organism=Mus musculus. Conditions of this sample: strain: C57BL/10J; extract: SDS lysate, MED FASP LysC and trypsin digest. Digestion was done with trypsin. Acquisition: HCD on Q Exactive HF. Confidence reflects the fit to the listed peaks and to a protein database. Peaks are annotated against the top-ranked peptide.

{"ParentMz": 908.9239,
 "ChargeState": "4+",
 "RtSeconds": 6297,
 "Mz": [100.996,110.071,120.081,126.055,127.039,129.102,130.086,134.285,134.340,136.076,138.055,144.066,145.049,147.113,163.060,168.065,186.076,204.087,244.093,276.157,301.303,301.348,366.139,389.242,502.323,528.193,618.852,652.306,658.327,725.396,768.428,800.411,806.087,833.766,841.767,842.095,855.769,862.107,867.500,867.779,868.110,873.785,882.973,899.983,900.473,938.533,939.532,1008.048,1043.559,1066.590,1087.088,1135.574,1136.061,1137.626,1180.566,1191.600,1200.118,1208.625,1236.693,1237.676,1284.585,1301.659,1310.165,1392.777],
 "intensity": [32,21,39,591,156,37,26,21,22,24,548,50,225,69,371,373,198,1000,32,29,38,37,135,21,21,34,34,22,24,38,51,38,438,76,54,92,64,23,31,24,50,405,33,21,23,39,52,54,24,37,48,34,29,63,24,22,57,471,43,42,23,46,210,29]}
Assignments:
147.11 → y1+
276.16 → y2+
389.24 → y3+
502.32 → y4+
768.43 → y6+
867.50 → y7+
938.53 → y8+
1066.59 → y9+
1137.63 → y10+
1236.69 → y11+
618.85 → y11++
1392.78 → y13+
882.97 → y17++
939.53 → y18++
1008.05 → y19++
1043.56 → y20++
1087.09 → y21++
244.09 → b2+
652.31 → b6+
1180.57 → b12+
1135.57 → b22++
129.10 → y1-H2O+
130.09 → y1-NH3+
138.06 → HexNAc fragment oxonium
144.07 → HexNAc fragment oxonium
168.07 → HexNAc-2H2O oxonium
186.08 → HexNAc-H2O oxonium
204.09 → HexNAc oxonium
366.14 → HexHexNAc oxonium
528.19 → Hex2HexNAc oxonium
806.09 → Y0+++
873.79 → Y1+++
1208.63 → Y0++
1310.17 → Y1++
110.07 → immonium H
Best hit: N(+1216.42)ESAHISDAVGVVAQAVHELLEK [0.90]
PTMs: an N-glycan of composition HexNAc2Hex5 on N1
Elemental formula: C150H246N32O71
Calculated mass: 3631.6623 Da
Bond coverage: 16 of 22
Taxon: Mus musculus
Residues whose order the peaks leave open: N1-E2, S7-V10, G11-V12, H18-E19